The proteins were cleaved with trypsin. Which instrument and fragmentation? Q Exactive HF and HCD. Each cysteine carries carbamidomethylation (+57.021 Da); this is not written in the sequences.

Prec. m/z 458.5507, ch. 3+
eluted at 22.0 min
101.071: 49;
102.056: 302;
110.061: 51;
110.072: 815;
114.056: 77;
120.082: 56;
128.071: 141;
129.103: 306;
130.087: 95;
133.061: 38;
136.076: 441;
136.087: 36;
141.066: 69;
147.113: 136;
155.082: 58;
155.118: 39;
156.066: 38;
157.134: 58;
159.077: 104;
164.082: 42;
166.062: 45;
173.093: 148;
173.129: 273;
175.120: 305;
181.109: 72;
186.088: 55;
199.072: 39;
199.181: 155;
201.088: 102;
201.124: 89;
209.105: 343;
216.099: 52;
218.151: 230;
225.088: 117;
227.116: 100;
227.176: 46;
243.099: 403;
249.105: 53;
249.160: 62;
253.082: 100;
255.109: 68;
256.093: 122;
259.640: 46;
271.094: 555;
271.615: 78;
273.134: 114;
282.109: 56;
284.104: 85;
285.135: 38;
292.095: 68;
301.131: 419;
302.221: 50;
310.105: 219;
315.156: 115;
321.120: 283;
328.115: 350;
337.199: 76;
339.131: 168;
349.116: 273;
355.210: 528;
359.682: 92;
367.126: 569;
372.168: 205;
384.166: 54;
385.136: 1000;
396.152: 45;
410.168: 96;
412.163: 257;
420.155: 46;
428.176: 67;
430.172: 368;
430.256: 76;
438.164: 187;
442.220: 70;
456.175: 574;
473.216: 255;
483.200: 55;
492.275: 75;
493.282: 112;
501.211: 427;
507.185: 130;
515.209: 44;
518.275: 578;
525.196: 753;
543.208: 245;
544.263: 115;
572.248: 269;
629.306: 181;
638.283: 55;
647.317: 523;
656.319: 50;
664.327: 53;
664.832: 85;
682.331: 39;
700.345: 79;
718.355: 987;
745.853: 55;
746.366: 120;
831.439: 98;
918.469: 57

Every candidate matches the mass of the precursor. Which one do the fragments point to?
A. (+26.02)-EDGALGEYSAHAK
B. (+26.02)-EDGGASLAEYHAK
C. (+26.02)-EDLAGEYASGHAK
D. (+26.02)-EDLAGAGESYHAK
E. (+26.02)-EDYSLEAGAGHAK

Candidate B.

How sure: probable
Assigned peaks:
147.113 → y1
218.151 → y2
355.210 → y3
518.275 → y4
259.640 → y4++
647.317 → y5
718.355 → y6
359.682 → y6++
831.439 → y7
918.469 → y8
156.066 → b1
271.094 → b2
328.115 → b3
385.136 → b4
456.175 → b5
543.208 → b6
129.103 → y1-H2O
130.087 → y1-NH3
201.124 → y2-NH3
337.199 → y3-H2O
629.306 → y5-H2O
315.156 → y5-H2O++
700.345 → y6-H2O
253.082 → b2-H2O
310.105 → b3-H2O
367.126 → b4-H2O
438.164 → b5-H2O
525.196 → b6-H2O
638.283 → b7-H2O
128.071 → a1
243.099 → a2
428.176 → a5
515.209 → a6
141.066 → internal AS-H2O
159.077 → internal AS
173.093 → internal AE-CO
181.109 → internal HA-CO
186.088 → internal GGA
201.088 → internal AE
209.105 → internal HA
216.099 → internal GAS
273.134 → internal YH-CO
301.131 → internal YH
372.168 → internal YHA
412.163 → internal EYH-H2O
430.172 → internal EYH
501.211 → internal AEYH
102.056 → imm. E
110.072 → imm. H
136.076 → imm. Y